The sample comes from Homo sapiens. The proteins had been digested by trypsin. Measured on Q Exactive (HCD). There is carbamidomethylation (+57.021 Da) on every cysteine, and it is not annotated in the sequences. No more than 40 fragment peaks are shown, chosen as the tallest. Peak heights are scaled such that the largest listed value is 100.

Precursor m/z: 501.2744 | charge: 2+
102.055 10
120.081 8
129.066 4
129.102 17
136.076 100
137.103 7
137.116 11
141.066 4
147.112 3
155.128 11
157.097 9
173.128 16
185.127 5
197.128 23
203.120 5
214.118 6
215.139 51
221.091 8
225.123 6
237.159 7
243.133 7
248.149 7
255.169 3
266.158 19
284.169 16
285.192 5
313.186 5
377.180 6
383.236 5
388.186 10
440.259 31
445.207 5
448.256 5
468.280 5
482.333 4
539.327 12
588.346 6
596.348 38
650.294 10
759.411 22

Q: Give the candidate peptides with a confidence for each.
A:
- ELYGVGVEK(+8): confident

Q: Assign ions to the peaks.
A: 102.055 is a1; 129.102 is GV-CO internal; 136.076 is imm Y; 137.116 is y1-H2O; 155.128 is y1; 157.097 is GV internal; 214.118 is GVG internal; 215.139 is a2; 221.091 is YG internal; 225.123 is b2-H2O; 243.133 is b2; 266.158 is y2-H2O; 284.169 is y2; 313.186 is GVGV internal; 377.180 is YGVG internal; 383.236 is y3; 388.186 is b3-H2O; 440.259 is y4; 445.207 is b4-H2O; 539.327 is y5; 596.348 is y6; 759.411 is y7

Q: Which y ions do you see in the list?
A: y1, y2, y3, y4, y5, y6 and y7.

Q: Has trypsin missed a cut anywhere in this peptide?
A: There are none.